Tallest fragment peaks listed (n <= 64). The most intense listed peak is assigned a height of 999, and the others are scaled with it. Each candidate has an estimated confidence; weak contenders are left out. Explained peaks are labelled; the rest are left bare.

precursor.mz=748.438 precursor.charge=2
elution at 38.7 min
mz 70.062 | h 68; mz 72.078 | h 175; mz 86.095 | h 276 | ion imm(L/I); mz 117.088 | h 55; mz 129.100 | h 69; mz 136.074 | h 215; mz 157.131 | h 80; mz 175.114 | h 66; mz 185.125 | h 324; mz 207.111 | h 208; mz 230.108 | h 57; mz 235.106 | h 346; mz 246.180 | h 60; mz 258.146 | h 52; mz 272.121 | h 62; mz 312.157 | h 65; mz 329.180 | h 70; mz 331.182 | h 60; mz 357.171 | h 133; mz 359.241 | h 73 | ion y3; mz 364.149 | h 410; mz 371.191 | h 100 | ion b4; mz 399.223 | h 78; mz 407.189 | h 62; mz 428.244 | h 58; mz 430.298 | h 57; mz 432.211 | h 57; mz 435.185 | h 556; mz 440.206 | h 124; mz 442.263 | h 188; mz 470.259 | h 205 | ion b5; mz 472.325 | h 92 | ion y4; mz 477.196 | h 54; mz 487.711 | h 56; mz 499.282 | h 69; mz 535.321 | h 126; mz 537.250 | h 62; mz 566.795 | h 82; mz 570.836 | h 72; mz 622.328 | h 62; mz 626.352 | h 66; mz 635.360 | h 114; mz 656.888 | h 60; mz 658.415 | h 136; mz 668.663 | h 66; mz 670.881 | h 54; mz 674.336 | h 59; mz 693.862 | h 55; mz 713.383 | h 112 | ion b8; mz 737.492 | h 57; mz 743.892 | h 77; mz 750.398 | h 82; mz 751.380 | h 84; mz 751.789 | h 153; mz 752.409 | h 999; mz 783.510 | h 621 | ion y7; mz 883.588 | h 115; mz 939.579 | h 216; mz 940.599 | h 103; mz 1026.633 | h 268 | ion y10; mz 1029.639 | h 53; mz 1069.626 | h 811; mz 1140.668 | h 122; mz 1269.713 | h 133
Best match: LAADVSGVPTIILAR [0.90]
Modifications: none
Calculated mass: 1494.8770 Da
Bond coverage: 5 of 14
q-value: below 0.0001
From protein: Isocitrate lyase (aceA, Q88FI0)
Protein's organism: Pseudomonas putida
Neutral mass: 1494.861 Da
Order taken from the database: L1-D4, S6-V8, P9-I11, L13-R15

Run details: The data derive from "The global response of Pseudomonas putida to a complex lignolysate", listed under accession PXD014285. Origin (species): Pseudomonas putida KT2440. Pseudomonas putida KT2440 was grown on a lignin-derived liquor from sorghum biomass (BCD liquor) and on a model aromatic compound to compare global protein responses. Proteomics of cell pellets was compared across culture conditions and growth times. Sample details: strain: KT2440; material: cell pellet; time: 10 hours. The protease used was trypsin. Note that the instrument was 6550 iFunnel Q-TOF LC/MS.